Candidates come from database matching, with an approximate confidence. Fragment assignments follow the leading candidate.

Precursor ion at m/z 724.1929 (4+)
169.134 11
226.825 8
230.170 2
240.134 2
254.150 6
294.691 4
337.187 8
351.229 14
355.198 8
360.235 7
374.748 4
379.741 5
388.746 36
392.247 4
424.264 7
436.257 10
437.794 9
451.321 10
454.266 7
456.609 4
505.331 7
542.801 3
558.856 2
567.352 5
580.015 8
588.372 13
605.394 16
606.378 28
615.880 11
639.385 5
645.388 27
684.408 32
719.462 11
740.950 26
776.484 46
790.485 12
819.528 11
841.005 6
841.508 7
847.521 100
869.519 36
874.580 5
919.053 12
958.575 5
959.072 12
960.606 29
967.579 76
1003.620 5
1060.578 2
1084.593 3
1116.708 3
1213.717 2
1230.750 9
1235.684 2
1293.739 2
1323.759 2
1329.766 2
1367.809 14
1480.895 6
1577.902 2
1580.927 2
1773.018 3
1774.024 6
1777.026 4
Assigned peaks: 254.150: int. PVG; 294.691: y3-NH3^2; 355.198: int. PVGT; 392.247: b1; 424.264: int. LRPG; 437.794: y5^2; 451.321: y1; 454.266: int. PVGTV; 456.609: y9^3; 505.331: b2; 558.856: y7^2; 567.352: int. PVGTVI; 580.015: y13^3; 588.372: b3-H2O; 605.394: y3; 606.378: b3; 615.880: y8^2; 645.388: y15^3; 684.408: y9^2; 719.462: b4; 740.950: y10^2; 776.484: b5; 790.485: y11^2; 819.528: a6; 841.005: y12^2; 841.508: y12^2+i; 847.521: b6; 869.519: y13^2; 874.580: y5; 919.053: y14^2; 958.575: y15-H2O^2; 959.072: y15-NH3^2; 960.606: b7; 967.579: y15^2; 1003.620: y6; 1116.708: y7; 1213.717: y8-NH3; 1230.750: y8; 1367.809: y9; 1480.895: y10
Proposed sequence: [TMTpro]-SLTLGAIPVGTVIHNIELRPGK[TMTpro] (confidence 99%)
Formula: C119[13C]14H227N31[15N]4O35
Calculated monoisotopic mass: 2892.7410 Da
Cleavages seen: 19 of 21
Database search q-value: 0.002
Organism: Bdellovibrio bacteriovorus
Neutral mass: 2892.742 Da
Cleavage: one end was not made by the enzyme

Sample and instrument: Proteins were digested with trypsin. Run on Orbitrap Fusion Lumos.